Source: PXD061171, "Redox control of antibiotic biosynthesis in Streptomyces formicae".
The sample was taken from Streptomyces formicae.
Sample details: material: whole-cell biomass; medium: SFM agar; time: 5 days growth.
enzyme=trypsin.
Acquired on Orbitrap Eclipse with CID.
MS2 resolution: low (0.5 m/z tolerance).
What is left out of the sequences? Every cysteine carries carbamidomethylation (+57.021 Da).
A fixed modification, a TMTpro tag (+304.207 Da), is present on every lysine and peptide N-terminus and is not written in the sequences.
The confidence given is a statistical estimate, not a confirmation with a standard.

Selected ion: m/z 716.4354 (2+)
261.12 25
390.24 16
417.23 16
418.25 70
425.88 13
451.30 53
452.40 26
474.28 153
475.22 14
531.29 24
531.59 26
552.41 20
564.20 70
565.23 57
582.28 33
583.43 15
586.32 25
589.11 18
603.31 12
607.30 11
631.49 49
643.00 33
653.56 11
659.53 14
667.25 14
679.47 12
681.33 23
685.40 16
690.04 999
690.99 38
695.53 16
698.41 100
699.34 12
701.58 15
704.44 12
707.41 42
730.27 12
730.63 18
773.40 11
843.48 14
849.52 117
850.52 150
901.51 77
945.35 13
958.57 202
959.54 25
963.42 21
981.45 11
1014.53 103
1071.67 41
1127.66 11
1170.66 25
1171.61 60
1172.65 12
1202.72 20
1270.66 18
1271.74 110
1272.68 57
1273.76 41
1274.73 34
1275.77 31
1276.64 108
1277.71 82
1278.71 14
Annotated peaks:
mz,ion
474.28,y3
901.51,y8
451.30,y8(2+)
1014.53,y9
418.25,b1
531.29,b2
958.57,b7
1071.67,b8
631.49,a4
707.41,precursor-18(2+)
475.22,y3+i
959.54,b7+i
First choice: LLGAALDLWR
Confidence: 99%
PTMs: only the fixed ones; Monoisotopic mass: 1430.8570 Da; Share of listed intensity explained: 24%; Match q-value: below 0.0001; Protein: Regulatory protein (KY5_0473c, A0A291Q180); Residues: 148-157; Neutral mass: 1430.856 Da